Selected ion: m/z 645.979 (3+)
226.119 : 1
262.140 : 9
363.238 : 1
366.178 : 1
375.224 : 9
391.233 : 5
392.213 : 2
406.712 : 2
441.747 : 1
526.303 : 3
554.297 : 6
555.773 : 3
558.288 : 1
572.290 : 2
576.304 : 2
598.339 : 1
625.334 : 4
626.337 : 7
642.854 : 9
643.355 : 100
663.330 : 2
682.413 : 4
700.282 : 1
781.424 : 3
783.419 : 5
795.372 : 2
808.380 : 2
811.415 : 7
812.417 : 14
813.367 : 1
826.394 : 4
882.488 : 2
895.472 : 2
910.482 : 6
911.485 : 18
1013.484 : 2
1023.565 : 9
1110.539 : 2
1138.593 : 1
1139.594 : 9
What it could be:
#1 SNFYREALEAFDFAQK	uncertain
Precursor neutral mass: 1934.915 Da
Marked peaks:
* 555.77 = b9++
* 826.39 = y7
* 1110.54 = b9
* 1139.59 = y10

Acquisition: Sample: Arabidopsis thaliana. Conditions of this sample: extract: IgG bead affinity purification, in-gel tryptic digest. Proteolytic enzyme: trypsin. The measurements were made on maXis.